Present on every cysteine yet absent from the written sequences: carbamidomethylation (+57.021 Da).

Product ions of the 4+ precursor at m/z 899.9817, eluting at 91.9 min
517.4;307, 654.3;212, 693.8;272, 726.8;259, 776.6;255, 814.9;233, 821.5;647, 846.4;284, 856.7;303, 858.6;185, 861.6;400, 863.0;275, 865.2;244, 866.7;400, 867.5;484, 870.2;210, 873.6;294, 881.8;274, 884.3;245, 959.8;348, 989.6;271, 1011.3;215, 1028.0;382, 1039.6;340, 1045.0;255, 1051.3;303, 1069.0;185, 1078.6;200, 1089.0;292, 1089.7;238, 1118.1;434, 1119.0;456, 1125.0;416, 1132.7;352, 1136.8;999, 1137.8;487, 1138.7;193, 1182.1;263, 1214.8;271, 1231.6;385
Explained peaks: 517.4 is y5+, 861.6 is y8+ +CAI, 1136.8 is y11+ +GM[Oxidation]A, 814.9 is y24+++, 1011.3 is b20++, 1039.6 is b21++ +G, 1089.0 is b22++ +V, 1182.1 is b24++ +GQ, 1231.6 is b25++ +V, 1137.8 is y11+ 13C
Top hit: LIASVADDEAAVPNNKITVVGVGQVGM[Oxidation]ACAISILGK
How sure: 0.60
Other contenders: anything else, 0.40
Measured neutral mass: 3595.898 Da

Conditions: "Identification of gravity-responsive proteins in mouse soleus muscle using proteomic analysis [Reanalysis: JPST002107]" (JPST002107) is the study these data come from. Species: Mus musculus. Sample details: strain: C57BL/6J; material: soleus muscle; treatment: hypergravity. The proteins underwent trypsin digestion. Acquired on LTQ Orbitrap Elite. Fragment masses are of low resolution, good to about 0.5 m/z.